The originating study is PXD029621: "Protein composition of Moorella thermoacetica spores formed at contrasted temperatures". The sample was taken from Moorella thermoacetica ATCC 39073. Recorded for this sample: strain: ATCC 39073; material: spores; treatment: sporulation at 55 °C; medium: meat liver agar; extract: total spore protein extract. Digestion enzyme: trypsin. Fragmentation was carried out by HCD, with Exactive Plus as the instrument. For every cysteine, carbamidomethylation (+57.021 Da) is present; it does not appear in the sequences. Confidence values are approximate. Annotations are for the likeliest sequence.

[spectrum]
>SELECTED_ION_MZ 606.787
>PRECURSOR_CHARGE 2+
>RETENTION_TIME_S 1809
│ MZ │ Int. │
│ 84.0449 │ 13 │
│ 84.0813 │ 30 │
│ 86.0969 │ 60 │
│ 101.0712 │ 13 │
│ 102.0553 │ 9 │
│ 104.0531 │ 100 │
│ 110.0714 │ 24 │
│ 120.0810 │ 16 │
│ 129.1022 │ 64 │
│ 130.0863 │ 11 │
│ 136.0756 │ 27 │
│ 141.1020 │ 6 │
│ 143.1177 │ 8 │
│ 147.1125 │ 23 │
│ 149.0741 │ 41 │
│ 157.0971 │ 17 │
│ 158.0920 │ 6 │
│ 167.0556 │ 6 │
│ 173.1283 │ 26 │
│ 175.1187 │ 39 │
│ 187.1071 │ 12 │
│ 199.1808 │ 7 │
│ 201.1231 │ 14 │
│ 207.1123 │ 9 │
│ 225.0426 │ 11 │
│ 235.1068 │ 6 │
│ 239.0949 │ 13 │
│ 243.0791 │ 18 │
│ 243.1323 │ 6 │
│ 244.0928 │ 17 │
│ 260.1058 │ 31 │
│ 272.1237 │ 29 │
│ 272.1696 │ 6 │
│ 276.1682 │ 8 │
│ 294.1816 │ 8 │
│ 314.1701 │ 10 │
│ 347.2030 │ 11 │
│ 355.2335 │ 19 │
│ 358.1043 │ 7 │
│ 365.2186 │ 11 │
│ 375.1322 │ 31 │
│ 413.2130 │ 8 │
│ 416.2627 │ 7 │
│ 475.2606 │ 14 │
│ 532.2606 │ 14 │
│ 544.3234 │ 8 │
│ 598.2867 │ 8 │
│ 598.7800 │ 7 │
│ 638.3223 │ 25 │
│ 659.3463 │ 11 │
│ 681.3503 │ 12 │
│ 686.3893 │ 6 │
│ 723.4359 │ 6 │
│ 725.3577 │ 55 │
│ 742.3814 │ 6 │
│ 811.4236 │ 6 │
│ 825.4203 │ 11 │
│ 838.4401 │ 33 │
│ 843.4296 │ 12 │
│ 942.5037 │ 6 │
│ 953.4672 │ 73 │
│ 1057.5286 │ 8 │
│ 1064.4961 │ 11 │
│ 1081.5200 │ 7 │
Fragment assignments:
- 84.0449: imm(Q-NH3)
- 86.0969: imm(L/I)
- 101.0712: imm(Q)
- 104.0531: imm(M)
- 136.0756: imm(Y)
- 158.0920: y(1)-NH3
- 173.1283: internal-LS-CO
- 175.1187: y(1)
- 201.1231: internal-LS
- 243.0791: b(2)-NH3
- 244.0928: internal-QD
- 260.1058: b(2)
- 276.1682: y(2)
- 347.2030: y(3)
- 358.1043: b(3)-NH3
- 375.1322: b(3)
- 475.2606: y(4)
- 532.2606: y(9)-H2O²⁺
- 638.3223: y(5)
- 725.3577: y(6)
- 838.4401: y(7)
- 953.4672: y(8)
- 1064.4961: y(9)-NH3
- 1081.5200: y(9)
Possible identities: {"MQDLSYQATR": "99%"}
PTMs: none; Calculated mass: 1211.5605 Da; Explained intensity: 56%; Bond coverage: 9 of 9; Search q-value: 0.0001; Organism: Moorella thermoacetica; Precursor neutral mass: 1211.559 Da; Stretches of unproven order: none